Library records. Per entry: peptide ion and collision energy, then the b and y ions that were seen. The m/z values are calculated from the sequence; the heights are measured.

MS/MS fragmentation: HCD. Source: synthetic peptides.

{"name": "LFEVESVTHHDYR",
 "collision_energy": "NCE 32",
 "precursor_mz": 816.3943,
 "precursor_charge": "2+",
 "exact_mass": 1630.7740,
 "productMz": [175.119, 261.160, 338.182, 390.202, 414.691, 453.209, 489.271, 507.741, 572.263, 590.268, 618.313, 621.797, 686.318, 705.345, 727.327, 759.852, 828.375, 927.443, 1014.475, 1042.520, 1143.518, 1179.579, 1242.586, 1294.606, 1371.629],
 "i": [8, 46, 100, 41, 3, 12, 6, 5, 7, 24, 2, 12, 14, 2, 25, 12, 39, 14, 42, 3, 44, 2, 20, 17, 18],
 "ion": ["y1+", "b2+", "y2+", "b3+", "y6++", "y3+", "b4+", "y8++", "y9++", "y4+", "b5+", "y10++", "y11++", "b6+", "y5+", "y12++", "y6+", "y7+", "y8+", "b9+", "y9+", "b10+", "y10+", "b11+", "y11+"]}

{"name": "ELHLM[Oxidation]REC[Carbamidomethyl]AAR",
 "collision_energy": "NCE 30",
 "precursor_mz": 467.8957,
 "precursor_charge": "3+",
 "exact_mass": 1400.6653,
 "productMz": [175.119, 243.134, 246.156, 317.193, 380.193, 381.687, 455.205, 477.224, 511.747, 580.277, 606.266, 636.819],
 "i": [16, 2, 3, 3, 22, 19, 40, 12, 100, 62, 9, 2],
 "ion": ["y1+", "b2+", "y2+", "y3+", "b3+", "y6++", "y7++", "y4+", "y8++", "y9++", "y5+", "y10++"]}

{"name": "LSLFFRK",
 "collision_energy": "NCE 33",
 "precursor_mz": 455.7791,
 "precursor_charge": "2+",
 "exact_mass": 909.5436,
 "productMz": [147.113, 201.123, 299.179, 303.214, 314.207, 355.721, 399.237, 450.282, 597.351, 710.435, 797.467],
 "i": [7, 41, 5, 3, 6, 17, 1, 29, 87, 100, 4],
 "ion": ["y1+", "b2+", "y4++", "y2+", "b3+", "y5++", "y6++", "y3+", "y4+", "y5+", "y6+"]}

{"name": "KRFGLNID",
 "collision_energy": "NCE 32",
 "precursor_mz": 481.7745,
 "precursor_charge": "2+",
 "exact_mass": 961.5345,
 "productMz": [134.045, 247.129, 285.203, 301.692, 358.714, 415.256, 489.293, 602.377, 716.420, 829.504, 834.447],
 "i": [6, 14, 4, 3, 20, 11, 3, 21, 100, 2, 4],
 "ion": ["y1+", "y2+", "b2+", "b5++", "b6++", "b7++", "b4+", "b5+", "b6+", "b7+", "y7+"]}

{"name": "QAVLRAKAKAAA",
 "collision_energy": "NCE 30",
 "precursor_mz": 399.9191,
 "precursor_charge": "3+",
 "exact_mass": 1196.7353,
 "productMz": [161.092, 200.103, 232.129, 299.171, 360.224, 393.751, 431.261, 450.293, 483.814, 499.827, 519.333, 554.851, 630.393],
 "i": [7, 28, 2, 3, 3, 4, 5, 25, 3, 100, 6, 4, 2],
 "ion": ["y2+", "b2+", "y3+", "b3+", "y4+", "y8++", "y5+", "y9++", "b9++", "y10++", "b10++", "b11++", "y7+"]}